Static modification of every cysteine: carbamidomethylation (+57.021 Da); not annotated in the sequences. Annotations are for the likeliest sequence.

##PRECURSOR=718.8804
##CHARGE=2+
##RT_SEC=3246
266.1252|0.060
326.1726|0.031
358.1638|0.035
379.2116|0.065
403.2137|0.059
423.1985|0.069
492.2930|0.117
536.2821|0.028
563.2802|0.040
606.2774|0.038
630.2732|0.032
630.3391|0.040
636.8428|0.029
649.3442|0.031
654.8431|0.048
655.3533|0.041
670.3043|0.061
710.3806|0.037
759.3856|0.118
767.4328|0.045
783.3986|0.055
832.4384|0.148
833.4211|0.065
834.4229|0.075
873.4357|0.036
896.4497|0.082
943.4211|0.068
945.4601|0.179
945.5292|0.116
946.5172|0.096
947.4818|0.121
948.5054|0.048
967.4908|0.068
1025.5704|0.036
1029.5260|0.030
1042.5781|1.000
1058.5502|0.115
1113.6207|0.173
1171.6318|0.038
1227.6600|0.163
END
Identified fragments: y3 +PMR at 403.2137, y5 +NL at 630.3391, y6 +E at 759.3856, y7 +W at 945.4601, y8 +L at 1058.5502, y9 +I at 1171.6318, y10++ +H at 654.8431, b3 +AGH at 266.1252, b4 +I at 379.2116, b5 +L at 492.2930
Likeliest peptide: AGHILWENLPMR [0.99]
Modifications: none
Theoretical neutral mass: 1435.7394 Da
Matched intensity: 22%
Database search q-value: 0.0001
Order not fixed by the main ion series: A1-G2, N8-L9, P10-R12

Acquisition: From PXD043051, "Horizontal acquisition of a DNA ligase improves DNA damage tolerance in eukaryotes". Taxonomy: Adineta vaga. Sample details: material: whole animal soluble protein extract. The sample was digested using trypsin. MS used: timsTOF Pro.